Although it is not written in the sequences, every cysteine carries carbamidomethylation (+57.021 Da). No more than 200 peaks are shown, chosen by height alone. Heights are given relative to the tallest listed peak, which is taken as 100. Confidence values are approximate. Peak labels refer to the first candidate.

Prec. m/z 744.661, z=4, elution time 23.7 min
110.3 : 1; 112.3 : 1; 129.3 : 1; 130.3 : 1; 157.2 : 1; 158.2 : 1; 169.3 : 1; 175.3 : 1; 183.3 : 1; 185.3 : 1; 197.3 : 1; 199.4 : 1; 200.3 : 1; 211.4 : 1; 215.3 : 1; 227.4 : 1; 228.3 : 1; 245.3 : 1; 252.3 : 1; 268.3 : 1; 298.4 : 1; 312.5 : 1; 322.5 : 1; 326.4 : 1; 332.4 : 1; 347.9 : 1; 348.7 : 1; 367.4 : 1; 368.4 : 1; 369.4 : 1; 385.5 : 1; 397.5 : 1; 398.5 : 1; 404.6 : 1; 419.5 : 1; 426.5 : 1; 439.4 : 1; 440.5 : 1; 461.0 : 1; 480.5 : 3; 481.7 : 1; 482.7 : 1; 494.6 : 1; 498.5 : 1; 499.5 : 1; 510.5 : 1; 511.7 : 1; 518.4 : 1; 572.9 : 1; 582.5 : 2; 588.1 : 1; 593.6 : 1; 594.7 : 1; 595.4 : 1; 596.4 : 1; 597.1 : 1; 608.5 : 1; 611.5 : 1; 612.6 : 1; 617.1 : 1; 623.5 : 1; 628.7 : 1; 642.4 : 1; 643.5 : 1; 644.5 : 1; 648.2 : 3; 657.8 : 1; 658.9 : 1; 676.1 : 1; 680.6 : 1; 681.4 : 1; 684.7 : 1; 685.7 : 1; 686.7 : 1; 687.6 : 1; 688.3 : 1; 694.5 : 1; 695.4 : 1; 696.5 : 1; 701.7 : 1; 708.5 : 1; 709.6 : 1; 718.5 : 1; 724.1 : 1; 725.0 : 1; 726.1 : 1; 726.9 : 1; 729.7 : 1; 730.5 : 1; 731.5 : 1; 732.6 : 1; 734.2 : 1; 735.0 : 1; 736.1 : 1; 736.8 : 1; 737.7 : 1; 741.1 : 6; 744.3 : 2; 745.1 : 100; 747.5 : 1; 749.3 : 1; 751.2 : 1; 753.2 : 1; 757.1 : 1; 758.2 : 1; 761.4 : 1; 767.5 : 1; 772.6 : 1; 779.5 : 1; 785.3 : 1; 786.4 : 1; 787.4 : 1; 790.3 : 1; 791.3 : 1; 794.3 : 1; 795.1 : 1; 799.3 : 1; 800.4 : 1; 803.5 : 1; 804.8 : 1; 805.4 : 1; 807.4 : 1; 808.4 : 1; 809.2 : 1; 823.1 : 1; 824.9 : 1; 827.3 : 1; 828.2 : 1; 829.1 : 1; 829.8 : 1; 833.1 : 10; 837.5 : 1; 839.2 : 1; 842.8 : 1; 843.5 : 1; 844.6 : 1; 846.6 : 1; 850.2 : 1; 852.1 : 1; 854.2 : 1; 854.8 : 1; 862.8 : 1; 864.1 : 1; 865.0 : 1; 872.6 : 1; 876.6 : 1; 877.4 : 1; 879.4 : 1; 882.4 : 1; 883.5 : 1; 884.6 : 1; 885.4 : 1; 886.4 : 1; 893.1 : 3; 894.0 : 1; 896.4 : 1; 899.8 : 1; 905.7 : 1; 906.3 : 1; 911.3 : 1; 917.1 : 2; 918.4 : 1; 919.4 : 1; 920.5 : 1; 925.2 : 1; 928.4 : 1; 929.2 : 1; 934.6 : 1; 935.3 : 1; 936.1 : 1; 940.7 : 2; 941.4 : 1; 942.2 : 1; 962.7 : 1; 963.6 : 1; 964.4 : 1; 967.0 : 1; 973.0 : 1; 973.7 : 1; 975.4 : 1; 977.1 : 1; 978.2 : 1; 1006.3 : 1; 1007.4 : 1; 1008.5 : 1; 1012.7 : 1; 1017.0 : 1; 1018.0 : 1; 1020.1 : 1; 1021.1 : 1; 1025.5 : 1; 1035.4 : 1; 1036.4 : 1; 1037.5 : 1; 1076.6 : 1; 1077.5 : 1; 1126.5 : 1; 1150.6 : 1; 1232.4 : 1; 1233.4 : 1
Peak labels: 480.5 = y4+; 708.5 = y6+; 893.1 = y16++; 917.1 = y25+++; 940.7 = y26+++; 510.5 = b5+; 623.5 = b6+; 657.8 = b18+++; 833.1 = b23+++; 129.3 = a1+; 481.7 = y4+ iso1; 511.7 = b5+ iso1; 709.6 = y6+ iso1
Proposed peptide: RAPNAIALLDRPVVTRPEAQVIDMSSR
ID confidence: confident
Modifications: none | Elemental formula: C127H219N41O39S | Theoretical neutral mass: 2974.6135 Da | Explained intensity: 12% | Backbone bonds with an ion: 8 of 26 | From protein: Cytokine-like nuclear factor N-PAC (Ndf, Q8T079) | Location: 276-302 | Taxon: Drosophila melanogaster | Stretches of unproven order: P3-A5, A7-R11, P12-E18, A19-V21, I22-D23, M24-R27

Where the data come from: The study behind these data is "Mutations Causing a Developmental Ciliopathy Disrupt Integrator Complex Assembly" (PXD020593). Organisms in this study: Drosophila melanogaster and Homo sapiens. The sample: strain: S2. Proteins were proteolysed with trypsin. Note that the instrument was Orbitrap Fusion. Fragment tolerance: 0.5 m/z.